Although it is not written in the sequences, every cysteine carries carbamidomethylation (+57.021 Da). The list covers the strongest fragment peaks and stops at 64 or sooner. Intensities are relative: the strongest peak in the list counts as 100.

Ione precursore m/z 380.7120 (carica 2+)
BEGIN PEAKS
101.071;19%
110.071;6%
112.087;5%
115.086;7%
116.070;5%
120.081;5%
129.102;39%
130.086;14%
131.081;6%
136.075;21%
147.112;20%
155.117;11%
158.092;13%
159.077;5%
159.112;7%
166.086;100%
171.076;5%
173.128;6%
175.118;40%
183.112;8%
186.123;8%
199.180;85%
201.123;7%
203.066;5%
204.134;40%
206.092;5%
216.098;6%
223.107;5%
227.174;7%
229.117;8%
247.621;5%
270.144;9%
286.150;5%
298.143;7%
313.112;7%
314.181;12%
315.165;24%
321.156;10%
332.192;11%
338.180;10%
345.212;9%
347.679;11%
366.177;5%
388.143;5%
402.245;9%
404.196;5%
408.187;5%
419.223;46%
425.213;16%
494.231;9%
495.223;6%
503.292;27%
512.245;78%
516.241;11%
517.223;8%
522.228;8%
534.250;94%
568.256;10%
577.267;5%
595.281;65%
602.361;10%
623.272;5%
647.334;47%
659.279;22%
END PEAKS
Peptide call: LLDSQGK (confident)
Modifications: none
Error: -4.2 ppm
Bond coverage: 6 of 6
Precursor neutral mass: 759.409 Da
Order not shown by the fragments: none
What each peak is: 101.07 = immonium Q, 129.10 = y_1-H2O, 130.09 = y_1-NH3, 147.11 = y_1, 186.12 = y_2-H2O, 199.18 = a_2, 204.13 = y_2, 227.17 = b_2, 314.18 = y_3-H2O, 315.17 = y_3-NH3, 332.19 = y_3, 388.14 = int. DSQG, 419.22 = y_4, 516.24 = y_5-H2O, 517.22 = y_5-NH3, 534.25 = y_5, 647.33 = y_6

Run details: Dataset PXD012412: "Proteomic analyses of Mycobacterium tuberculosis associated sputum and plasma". The study's record names Mycobacterium tuberculosis and Homo sapiens. Proteins digested by filter-aided sample preparation (FASP) with trypsin; shotgun LC-MS/MS on an Ultimate 3000 nano-LC coupled to a Q Exactive mass spectrometer, data-dependent acquisition. Conditions of this sample: extract: FASP tryptic digest. The digestion used trypsin. The measurements used Q Exactive as the mass spectrometer and HCD for fragmentation.